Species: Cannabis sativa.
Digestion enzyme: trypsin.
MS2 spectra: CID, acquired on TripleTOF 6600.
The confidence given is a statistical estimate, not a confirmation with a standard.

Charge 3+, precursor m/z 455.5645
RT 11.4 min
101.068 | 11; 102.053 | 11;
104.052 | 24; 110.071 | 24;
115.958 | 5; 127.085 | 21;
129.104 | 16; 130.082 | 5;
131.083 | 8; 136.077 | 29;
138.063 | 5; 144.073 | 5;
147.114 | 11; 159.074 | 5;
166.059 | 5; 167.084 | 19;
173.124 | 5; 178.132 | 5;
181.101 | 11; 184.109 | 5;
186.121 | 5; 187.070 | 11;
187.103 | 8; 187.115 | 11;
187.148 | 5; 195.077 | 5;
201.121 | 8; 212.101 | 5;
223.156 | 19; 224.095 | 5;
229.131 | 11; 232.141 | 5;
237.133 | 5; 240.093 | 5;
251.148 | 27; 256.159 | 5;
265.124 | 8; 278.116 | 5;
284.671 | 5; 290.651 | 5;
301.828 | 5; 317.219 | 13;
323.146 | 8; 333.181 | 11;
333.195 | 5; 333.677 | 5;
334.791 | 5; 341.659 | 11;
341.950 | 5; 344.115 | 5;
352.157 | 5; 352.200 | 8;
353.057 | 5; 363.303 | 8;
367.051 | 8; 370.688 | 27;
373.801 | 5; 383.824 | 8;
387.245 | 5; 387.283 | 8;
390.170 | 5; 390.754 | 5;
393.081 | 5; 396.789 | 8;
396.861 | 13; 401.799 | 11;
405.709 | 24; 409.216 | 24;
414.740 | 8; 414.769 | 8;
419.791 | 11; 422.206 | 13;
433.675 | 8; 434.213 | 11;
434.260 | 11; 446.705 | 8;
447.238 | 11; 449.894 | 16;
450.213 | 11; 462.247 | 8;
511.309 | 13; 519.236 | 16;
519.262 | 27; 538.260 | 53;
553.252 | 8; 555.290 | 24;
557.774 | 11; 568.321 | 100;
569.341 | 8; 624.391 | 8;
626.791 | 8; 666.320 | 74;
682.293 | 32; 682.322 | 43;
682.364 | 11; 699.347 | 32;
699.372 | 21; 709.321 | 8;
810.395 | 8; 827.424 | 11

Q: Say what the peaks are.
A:
y1+ +K 147.114
y3+ +AV 317.219
y6+ +GGH 568.321
y7+ +M 699.372
y8+ +Q 827.424
y11++ +TGE 557.774
b2+ +HI 251.148
b3+ +T 352.200
b4+ +G 409.216
b5+ +E 538.260
b6+ +Q 666.320
y1-H2O+ 129.104
y7-NH3+ 682.322
y8-NH3+ 810.395
a2+ 223.156
precursor-NH3+++ 449.894
GGHA internal 323.146
imm M 104.052
imm H 110.071

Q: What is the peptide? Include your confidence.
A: HITGEQMGGHAVK - very strong

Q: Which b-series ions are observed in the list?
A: b2, b3, b4, b5 and b6.

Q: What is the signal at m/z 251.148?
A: That peak, m/z 251.148, is b2+: the first 2 residues (HI), charge 1+.

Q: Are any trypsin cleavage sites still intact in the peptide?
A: Zero missed sites.